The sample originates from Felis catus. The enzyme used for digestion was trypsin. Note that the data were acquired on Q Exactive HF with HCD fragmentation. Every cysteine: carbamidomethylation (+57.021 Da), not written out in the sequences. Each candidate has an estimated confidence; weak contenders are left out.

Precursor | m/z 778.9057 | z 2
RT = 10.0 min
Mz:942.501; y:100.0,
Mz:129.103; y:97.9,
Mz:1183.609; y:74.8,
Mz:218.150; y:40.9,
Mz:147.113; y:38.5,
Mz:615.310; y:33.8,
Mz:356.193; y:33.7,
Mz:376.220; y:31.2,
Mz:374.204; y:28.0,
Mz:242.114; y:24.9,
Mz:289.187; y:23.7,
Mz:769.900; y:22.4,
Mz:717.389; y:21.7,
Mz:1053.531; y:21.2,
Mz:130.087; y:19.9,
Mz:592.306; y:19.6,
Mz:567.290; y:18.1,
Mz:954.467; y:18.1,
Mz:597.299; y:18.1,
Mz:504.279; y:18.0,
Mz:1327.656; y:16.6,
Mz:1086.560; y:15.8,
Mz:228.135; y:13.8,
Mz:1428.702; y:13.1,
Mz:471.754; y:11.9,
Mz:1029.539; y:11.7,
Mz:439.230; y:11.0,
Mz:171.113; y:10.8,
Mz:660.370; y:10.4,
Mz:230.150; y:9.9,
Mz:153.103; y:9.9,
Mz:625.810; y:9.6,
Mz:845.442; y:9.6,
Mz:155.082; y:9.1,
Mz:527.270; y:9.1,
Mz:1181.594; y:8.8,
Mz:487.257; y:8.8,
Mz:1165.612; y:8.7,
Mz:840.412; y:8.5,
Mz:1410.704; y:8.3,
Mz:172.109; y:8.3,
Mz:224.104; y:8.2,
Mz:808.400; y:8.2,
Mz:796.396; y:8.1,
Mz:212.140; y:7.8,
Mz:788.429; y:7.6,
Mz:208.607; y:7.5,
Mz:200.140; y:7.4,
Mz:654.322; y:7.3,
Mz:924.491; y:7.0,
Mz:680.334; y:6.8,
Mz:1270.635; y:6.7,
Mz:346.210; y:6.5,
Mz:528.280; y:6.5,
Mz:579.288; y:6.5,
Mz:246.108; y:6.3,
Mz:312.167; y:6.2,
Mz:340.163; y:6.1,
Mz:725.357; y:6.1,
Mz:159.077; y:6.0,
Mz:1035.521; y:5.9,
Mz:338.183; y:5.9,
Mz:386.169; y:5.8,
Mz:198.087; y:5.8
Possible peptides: {"KTGSPGSPGAGGVQSAAK": "confident, 99%"}
PTMs: none; Precursor mass error: +0.9 ppm; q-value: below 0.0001; Source protein: Dynein light intermediate chain (DYNC1LI2, A0ABI7W4X0); Position in protein: 440-457; Species: Felis catus
Fragment matches: y1-H2O 129.10 | y1-NH3 130.09 | y1 147.11 | int. PG 155.08 | int. TG 159.08 | y2-H2O 200.14 | b2-H2O 212.14 | y2 218.15 | int. GSP-H2O 224.10 | int. VQ 228.14 | b2 230.15 | int. GSP 242.11 | int. TGS 246.11 | y3 289.19 | int. PGAGG 340.16 | a4 346.21 | b4-H2O 356.19 | b4 374.20 | y4 376.22 | int. PGAGGV 439.23 | y11++ 471.75 | y5-NH3 487.26 | y5 504.28 | b13++ 527.27 | b6 528.28 | y14++ 592.31 | b7-H2O 597.30 | b7 615.31 | b15-H2O++ 625.81 | y7 660.37 | y8 717.39 | p-H2O++ 769.90 | y9 788.43 | b10 840.41 | y10 845.44 | y11-H2O 924.49 | y11 942.50 | b12 954.47 | y12 1029.54 | b13-H2O 1035.52 | b13 1053.53 | y13 1086.56 | y14-H2O 1165.61 | b14 1181.59 | y14 1183.61 | y15 1270.64 | y16 1327.66 | b17 1410.70 | y17 1428.70